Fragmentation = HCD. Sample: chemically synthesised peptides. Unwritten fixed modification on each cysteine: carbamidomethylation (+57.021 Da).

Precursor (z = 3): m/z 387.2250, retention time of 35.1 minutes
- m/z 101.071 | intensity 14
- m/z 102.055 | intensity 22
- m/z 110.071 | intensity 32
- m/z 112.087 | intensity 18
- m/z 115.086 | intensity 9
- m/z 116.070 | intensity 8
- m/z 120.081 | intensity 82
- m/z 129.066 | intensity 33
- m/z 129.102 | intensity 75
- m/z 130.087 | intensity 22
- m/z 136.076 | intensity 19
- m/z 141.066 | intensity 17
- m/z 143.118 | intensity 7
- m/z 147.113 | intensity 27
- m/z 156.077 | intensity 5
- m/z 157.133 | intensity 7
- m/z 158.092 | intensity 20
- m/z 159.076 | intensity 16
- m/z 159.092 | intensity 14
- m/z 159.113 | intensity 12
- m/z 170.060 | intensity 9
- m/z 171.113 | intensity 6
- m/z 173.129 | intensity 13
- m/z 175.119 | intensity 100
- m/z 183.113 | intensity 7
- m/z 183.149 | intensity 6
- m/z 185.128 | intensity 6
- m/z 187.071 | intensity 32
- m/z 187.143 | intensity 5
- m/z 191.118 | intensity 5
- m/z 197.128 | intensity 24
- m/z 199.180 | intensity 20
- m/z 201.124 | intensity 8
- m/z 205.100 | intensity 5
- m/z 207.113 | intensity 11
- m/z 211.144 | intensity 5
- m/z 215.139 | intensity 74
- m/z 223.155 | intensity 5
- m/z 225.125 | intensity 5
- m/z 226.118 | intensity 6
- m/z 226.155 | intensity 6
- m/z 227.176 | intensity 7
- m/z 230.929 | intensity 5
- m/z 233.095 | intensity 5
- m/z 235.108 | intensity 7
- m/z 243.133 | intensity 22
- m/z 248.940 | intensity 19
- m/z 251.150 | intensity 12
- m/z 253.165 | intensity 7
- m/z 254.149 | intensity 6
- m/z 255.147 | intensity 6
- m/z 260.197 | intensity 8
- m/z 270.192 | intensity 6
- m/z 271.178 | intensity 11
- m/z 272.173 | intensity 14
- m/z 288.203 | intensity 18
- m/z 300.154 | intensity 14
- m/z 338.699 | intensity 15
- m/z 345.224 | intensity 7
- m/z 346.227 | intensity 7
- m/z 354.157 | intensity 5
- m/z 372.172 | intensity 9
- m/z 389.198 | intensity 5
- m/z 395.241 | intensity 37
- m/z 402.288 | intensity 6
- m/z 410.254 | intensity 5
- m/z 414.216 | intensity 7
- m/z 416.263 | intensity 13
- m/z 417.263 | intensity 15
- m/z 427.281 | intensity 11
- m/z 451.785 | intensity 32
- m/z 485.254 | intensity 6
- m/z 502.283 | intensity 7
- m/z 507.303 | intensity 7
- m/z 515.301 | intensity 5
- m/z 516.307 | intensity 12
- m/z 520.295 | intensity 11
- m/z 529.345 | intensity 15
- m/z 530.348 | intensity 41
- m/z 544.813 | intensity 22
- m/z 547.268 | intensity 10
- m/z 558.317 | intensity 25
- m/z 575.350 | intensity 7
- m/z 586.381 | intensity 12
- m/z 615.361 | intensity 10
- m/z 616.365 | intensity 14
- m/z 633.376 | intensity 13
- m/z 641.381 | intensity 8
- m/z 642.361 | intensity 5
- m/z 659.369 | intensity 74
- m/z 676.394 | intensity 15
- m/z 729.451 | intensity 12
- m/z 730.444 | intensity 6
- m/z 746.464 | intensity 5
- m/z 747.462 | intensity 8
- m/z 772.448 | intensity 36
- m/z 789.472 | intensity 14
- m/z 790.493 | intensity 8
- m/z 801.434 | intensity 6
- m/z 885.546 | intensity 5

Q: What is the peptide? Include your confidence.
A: AGEILTMRLR
Probability correct: 99%

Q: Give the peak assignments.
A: 101.071 a2, 102.055 immonium E, 112.087 immonium R-NH3, 129.066 b2, 158.092 y1-NH3, 175.119 y1, 270.192 y2-H2O, 271.178 y2-NH3, 288.203 y2, 300.154 internal GEI, 338.699 y5^2, 389.198 internal TMR, 395.241 y6^2, 427.281 y3-NH3, 451.785 y7^2, 502.283 internal LTMR, 507.303 y8-H2O^2, 516.307 y8^2, 544.813 y9^2, 558.317 y4-NH3, 575.350 y4, 659.369 y5-NH3, 676.394 y5, 772.448 y6-NH3, 789.472 y6, 885.546 y7-NH3

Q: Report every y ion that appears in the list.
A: y1, y2, y4, y5, y6, y7, y8 and y9.

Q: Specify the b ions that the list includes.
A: b2.